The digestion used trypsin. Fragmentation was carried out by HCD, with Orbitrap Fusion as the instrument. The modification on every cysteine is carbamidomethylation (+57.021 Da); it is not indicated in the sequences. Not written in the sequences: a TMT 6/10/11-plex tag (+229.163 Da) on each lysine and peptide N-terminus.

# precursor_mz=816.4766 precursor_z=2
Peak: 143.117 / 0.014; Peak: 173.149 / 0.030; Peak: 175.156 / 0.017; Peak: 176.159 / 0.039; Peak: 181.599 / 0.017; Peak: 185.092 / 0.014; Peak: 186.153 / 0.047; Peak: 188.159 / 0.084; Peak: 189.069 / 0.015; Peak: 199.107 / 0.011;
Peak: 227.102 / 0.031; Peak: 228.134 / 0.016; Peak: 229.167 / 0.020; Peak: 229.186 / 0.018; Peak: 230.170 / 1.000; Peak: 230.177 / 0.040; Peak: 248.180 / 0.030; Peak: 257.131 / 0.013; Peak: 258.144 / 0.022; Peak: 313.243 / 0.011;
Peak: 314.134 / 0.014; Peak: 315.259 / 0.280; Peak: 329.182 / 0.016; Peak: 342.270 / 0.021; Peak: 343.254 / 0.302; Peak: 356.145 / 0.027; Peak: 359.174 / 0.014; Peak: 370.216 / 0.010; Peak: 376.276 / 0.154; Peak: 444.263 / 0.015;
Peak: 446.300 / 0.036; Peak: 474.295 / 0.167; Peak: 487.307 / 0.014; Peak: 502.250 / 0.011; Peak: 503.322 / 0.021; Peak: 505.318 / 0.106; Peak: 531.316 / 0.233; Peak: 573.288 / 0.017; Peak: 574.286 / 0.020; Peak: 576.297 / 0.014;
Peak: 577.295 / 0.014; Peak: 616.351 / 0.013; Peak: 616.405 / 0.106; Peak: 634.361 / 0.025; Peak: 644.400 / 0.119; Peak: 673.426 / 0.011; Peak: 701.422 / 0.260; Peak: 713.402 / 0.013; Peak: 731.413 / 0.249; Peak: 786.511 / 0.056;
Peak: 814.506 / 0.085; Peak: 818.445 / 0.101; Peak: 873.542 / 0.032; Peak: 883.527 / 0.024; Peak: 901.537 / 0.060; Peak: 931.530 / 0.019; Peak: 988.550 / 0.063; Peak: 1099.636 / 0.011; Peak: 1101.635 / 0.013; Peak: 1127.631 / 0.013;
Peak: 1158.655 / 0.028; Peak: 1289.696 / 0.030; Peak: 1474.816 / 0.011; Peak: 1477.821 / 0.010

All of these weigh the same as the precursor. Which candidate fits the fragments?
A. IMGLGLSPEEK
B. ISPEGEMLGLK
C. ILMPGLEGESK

Choose A, IMGLGLSPEEK.

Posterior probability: 0.99
Labelled peaks: 230.170 [tag ion] | 343.254 [b1] | 315.259 [a1] | 701.422 [b5] | 731.413 [y4] | 531.316 [b3] | 474.295 [b2] | 376.276 [y1] | 644.400 [b4] | 616.405 [a4] | 505.318 [y2] | 818.445 [y5] | 814.506 [b6] | 988.550 [y7] | 901.537 [b7] | 786.511 [a6] | 446.300 [a2] | 873.542 [a7] | 227.102 [int. PE] | 1289.696 [y10] | 1158.655 [y9] | 356.145 [int. PEE] | 634.361 [y3] | 883.527 [b7-H2O] | 258.144 [int. GLS] | 503.322 [a3] | 931.530 [y6] | 228.134 [int. GLG] | 189.069 [int. MG] | 359.174 [int. MGLG] | 487.307 [y2-H2O] | 314.134 [int. SPE] | 185.092 [int. SP] | 616.351 [y3-H2O] | 713.402 [y4-H2O] | 1127.631 [b9] | 1101.635 [y8] | 199.107 [int. PE-CO] | 1099.636 [a9] | 673.426 [a5]